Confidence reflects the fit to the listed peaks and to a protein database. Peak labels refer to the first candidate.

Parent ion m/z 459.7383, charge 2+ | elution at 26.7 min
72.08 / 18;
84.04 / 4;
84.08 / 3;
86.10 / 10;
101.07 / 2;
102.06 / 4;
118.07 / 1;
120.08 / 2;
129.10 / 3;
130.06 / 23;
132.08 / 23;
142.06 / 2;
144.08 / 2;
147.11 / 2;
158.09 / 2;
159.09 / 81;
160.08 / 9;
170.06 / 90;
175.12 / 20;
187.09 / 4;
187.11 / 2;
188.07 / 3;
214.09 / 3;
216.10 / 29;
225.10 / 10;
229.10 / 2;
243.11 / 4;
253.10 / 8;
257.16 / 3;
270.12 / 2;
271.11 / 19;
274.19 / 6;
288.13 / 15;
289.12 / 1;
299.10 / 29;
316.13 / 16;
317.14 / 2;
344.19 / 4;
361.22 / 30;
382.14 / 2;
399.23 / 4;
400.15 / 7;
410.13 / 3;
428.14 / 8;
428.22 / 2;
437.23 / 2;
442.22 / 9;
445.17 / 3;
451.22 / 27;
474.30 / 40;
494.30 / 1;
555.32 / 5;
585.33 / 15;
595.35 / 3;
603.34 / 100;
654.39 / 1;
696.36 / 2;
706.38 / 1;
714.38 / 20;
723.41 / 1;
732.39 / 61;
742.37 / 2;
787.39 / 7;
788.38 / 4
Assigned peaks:
* 72.08 = imm V
* 84.04 = imm E-H2O
* 86.10 = imm L/I
* 102.06 = imm E
* 158.09 = y1-NH3
* 159.09 = imm W
* 175.12 = y1
* 187.11 = int SV
* 257.16 = y2-NH3
* 274.19 = y2
* 288.13 = a2
* 316.13 = b2
* 344.19 = y3-NH3
* 361.22 = y3
* 445.17 = b3
* 451.22 = precursor-NH3^2+
* 474.30 = y4
* 585.33 = y5-H2O
* 603.34 = y5
* 714.38 = y6-H2O
* 732.39 = y6
Peptide: WEELSVR
Confidence: confident
PTMs: none | Chemical formula: C41H63N11O13 | Theoretical neutral mass: 917.4607 Da | From protein: Uncharacterized protein (NEZAVI_LOCUS6971, A0A9P0H836) | Residues: 47-53 | Protein's organism: Nezara viridula

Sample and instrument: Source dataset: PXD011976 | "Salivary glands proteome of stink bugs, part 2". The specimen is from Nezara viridula. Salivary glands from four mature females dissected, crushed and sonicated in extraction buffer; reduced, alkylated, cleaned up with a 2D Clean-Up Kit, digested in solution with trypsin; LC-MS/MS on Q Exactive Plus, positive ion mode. The sample: material: salivary glands; sex and stage: mature female; extract: soluble protein extract, trypsin digest. The digest was prepared with trypsin. Recorded on Q Exactive Plus.